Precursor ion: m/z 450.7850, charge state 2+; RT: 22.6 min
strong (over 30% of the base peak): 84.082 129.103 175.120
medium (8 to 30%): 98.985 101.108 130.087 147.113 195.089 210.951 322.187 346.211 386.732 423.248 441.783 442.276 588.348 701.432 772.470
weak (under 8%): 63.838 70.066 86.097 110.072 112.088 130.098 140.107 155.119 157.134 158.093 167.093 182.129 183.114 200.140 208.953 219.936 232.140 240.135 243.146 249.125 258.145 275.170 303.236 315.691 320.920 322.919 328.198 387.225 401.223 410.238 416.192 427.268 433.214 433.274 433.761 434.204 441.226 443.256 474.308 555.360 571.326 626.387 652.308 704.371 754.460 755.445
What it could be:
1) KAINKAQK | 99%
Mods: none; Molecular formula: C39H73N13O11; Calculated mass: 899.5553 Da; Share of listed intensity explained: 59%; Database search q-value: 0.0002; From protein: Histone H2B type 1-M (H2BC14, Q99879); Location: 17-24; Organism: Homo sapiens; Measured neutral mass: 899.555 Da; Residues the ladder does not order: none
Marked peaks: 84.082 [Imm-K-NH3]; 86.097 [Imm-L/I]; 101.108 [a1+]; 129.103 [y1-H2O+]; 130.087 [y1-NH3+]; 147.113 [y1+]; 182.129 [b2-H2O+]; 183.114 [b2-NH3+]; 200.140 [b2+]; 258.145 [y2-NH3+]; 275.170 [y2+]; 328.198 [y3-H2O+]; 346.211 [y3+]; 410.238 [b4-NH3+]; 427.268 [b4+]; 441.783 [precursor-H2O++]; 442.276 [precursor-NH3++]; 474.308 [y4+]; 555.360 [b5+]; 571.326 [y5-NH3+]; 588.348 [y5+]; 701.432 [y6+]; 754.460 [b7+]; 755.445 [y7-NH3+]; 772.470 [y7+]

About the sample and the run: Sample organism: Homo sapiens. The study asks how pediatric glioma histone H3.3 mutations (K27M, G34R, G34V) affect histone modifications alongside aberrant DNA repair. U2OS cells expressing SNAP-tagged wild-type or mutant H3.3 were extracted, and histone bands were profiled for post-translational modifications by label-free LC-MS/MS, with solvent blanks included. The sample: strain: U2OS; material: cells (histone gel bands from total extract). Enzyme: trypsin. The peptide ions were fragmented by HCD; the mass spectrometer was Q Exactive HF.